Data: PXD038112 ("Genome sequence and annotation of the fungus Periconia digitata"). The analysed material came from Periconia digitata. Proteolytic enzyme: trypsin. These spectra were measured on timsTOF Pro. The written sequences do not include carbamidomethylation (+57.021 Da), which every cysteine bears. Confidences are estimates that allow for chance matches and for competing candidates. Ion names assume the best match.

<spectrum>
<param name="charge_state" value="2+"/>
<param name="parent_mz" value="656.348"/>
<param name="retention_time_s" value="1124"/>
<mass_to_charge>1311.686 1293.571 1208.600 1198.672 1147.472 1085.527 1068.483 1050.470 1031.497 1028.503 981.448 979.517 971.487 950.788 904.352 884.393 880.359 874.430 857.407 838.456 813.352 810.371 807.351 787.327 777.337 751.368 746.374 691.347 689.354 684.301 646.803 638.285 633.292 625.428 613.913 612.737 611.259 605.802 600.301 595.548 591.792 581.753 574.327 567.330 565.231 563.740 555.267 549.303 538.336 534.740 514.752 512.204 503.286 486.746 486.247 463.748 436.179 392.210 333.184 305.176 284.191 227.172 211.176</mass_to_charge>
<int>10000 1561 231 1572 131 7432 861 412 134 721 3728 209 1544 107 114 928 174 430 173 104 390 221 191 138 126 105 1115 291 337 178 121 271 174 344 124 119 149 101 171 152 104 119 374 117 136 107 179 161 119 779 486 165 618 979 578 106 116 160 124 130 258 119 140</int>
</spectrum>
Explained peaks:
y3 333.184
y5 503.286
y6 574.327
y7 689.354
y8 746.374
y9 874.430
y10 971.487
y10^2+ 486.247
y11 1028.503
y11^2+ 514.752
y12 1085.527
b2 227.172
b3 284.191
b11 979.517
y9-NH3 857.407
y12-NH3 1068.483
b6-NH3 549.303
p 1311.686
Sequence: IIGGPQGDAGLTGR (confidence 0.99)
Modified residues: none
Theoretical neutral mass: 1310.6943 Da
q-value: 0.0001
From protein: S-adenosylmethionine synthase (PDIGIT_LOCUS8269, A0A9W4UFV8)
Taxon: Periconia digitata